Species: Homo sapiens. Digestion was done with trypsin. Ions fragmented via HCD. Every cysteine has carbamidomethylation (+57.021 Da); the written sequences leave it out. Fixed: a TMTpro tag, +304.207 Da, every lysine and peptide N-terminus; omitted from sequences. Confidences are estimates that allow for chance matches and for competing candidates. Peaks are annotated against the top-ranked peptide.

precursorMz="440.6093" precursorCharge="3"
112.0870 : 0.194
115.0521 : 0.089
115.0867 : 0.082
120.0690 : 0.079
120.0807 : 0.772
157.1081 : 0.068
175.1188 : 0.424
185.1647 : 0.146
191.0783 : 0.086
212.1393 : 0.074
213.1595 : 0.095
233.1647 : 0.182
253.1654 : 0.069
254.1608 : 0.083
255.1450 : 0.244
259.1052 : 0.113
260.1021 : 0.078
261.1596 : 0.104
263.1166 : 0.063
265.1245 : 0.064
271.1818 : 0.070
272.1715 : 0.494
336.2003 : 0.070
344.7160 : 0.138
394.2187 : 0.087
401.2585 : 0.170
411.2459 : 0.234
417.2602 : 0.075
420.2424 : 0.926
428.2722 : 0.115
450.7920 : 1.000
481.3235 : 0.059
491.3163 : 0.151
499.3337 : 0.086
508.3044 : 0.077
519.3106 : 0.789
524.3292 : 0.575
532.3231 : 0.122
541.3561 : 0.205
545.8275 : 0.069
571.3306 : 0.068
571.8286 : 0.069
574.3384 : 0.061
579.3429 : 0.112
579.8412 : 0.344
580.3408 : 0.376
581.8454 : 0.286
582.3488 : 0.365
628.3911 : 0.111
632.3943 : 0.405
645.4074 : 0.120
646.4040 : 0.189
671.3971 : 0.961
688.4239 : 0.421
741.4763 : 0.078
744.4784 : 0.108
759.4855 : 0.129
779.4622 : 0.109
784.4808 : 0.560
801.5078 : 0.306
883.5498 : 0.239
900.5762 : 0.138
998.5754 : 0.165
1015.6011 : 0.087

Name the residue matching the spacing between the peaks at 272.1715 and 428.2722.
A gap of 156.1007 fits arginine (R), residue mass 156.1011.

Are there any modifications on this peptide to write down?
No reportable modification.

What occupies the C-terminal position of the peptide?
The residue is arginine (R).

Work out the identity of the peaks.
  112.0870 imm. R-NH3
  120.0807 imm. F
  157.1081 y1-H2O
  175.1188 y1
  185.1647 internal-VL-CO
  213.1595 internal-VL
  233.1647 internal-LF-CO
  254.1608 y2-H2O
  255.1450 y2-NH3
  261.1596 internal-LF
  271.1818 y4++
  272.1715 y2
  336.2003 y5-NH3++
  344.7160 y5++
  401.2585 y6++
  411.2459 y3-NH3
  417.2602 internal-FIR
  420.2424 b1
  428.2722 y3
  450.7920 y7++
  491.3163 a2
  519.3106 b2
  524.3292 y4-NH3
  541.3561 y4
  632.3943 b3
  671.3971 y5-NH3
  688.4239 y5
  779.4622 b4
  784.4808 y6-NH3
  801.5078 y6
  883.5498 y7-NH3
  900.5762 y7

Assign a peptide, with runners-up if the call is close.
DVLFIRPR
Confidence: high